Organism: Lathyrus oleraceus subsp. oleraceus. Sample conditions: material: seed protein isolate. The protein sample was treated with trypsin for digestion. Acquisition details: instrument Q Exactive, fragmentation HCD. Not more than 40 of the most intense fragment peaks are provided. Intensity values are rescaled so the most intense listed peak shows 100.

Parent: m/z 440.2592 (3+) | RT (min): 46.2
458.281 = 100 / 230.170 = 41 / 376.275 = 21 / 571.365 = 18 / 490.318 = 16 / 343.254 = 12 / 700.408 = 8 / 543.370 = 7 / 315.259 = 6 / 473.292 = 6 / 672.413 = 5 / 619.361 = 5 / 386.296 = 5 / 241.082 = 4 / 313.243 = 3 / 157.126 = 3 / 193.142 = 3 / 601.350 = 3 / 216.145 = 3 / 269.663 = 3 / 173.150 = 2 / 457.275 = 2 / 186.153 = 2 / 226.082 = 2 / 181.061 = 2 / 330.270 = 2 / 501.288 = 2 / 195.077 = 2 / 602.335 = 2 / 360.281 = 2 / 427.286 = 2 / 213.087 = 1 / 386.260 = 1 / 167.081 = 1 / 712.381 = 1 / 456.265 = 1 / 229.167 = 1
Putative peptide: [+229.1629]-LDLEENK[+229.1629]
Confidence: near certain
Modifications: a TMT 6/10/11-plex tag on the N-terminus and a TMT 6/10/11-plex tag on K7
Matched intensity: 83%
Bond coverage: 6 of 6
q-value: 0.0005
Residues whose order the peaks leave open: none
Matched peaks:
* 230.170 = whole tag
* 315.259 = a1
* 343.254 = b1
* 376.275 = y1
* 458.281 = b2
* 473.292 = y2-NH3
* 490.318 = y2
* 543.370 = a3
* 571.365 = b3
* 601.350 = y3-H2O
* 602.335 = y3-NH3
* 619.361 = y3
* 672.413 = a4
* 700.408 = b4